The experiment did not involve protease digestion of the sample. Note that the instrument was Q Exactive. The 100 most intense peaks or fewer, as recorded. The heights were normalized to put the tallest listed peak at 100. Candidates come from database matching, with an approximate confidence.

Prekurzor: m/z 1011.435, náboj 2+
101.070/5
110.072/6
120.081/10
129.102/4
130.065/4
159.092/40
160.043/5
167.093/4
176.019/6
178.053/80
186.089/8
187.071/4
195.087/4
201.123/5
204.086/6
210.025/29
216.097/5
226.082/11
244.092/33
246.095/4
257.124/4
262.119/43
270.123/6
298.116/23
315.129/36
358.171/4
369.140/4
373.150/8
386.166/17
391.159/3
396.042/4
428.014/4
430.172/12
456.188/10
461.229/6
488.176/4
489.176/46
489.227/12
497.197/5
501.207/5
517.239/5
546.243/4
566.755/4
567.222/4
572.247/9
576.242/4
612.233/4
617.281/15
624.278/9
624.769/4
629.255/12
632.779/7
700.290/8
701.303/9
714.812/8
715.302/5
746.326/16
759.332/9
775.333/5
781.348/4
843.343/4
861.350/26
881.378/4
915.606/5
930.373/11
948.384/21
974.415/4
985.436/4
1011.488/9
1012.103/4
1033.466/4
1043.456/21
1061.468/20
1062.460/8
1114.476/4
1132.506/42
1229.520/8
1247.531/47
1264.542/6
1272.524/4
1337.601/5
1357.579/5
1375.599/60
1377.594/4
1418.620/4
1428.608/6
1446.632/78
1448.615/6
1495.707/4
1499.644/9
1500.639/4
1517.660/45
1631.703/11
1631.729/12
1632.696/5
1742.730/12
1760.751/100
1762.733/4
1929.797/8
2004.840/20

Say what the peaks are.
262.12 y2+ +WG; 391.16 y3+ +E; 576.24 y5+ +AN; 775.33 y7+ +QA; 489.23 b4+; 546.24 b5+ +G; 617.28 b6+ +A; 746.33 b7+ +E; 861.35 b8+ +D; 948.38 b9+ +S; 1061.47 b10+ +L; 1132.51 b11+ +A; 566.76 b11++; 1247.53 b12+ +D; 624.28 b12++; 1375.60 b13+ +Q; 1446.63 b14+ +A; 1517.66 b15+ +A; 759.33 b15++; 1631.70 b16+ +N; 1760.75 b17+ +E; 373.15 y3-H2O+; 488.18 y4-NH3+; 843.34 b8-H2O+; 930.37 b9-H2O+; 1043.46 b10-H2O+; 1229.52 b12-H2O+; 1357.58 b13-H2O+; 1428.61 b14-H2O+; 714.81 b14-H2O++; 715.30 b14-NH3++; 1499.64 b15-H2O+; 1742.73 b17-H2O+; 1929.80 b18-NH3+; 461.23 a4+; 1033.47 a10+; 167.09 internal-GH-CO; 186.09 internal-AN; 187.07 internal-AD; 195.09 internal-GH; 201.12 internal-SL; 216.10 internal-DQ-CO; 244.09 internal-DQ; 257.12 internal-AAN; 315.13 internal-ADQ; 386.17 internal-ADQA; 430.17 internal-NEW; 501.21 internal-ANEW; 101.07 imm Q; 110.07 imm H; 120.08 imm F; 159.09 imm W; 1500.64 b15-H2O+ isotope; 1632.70 b16+ isotope

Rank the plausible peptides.
FFGHGAEDSLADQAANEWG
Match confidence: 0.99
Other candidates: nothing close

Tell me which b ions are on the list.
b4, b5, b6, b7, b8, b9, b10, b11, b12, b13, b14, b15, b16 and b17.

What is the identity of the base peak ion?
The peak at m/z 1760.751 is assigned to b17+, which represents the first 17 residues (FFGHGAEDSLADQAANE), charge 1+.

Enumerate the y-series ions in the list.
y2, y3, y5 and y7.

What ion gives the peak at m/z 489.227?
Identity of m/z 489.227: b4+ - the first 4 residues (FFGH), charge 1+.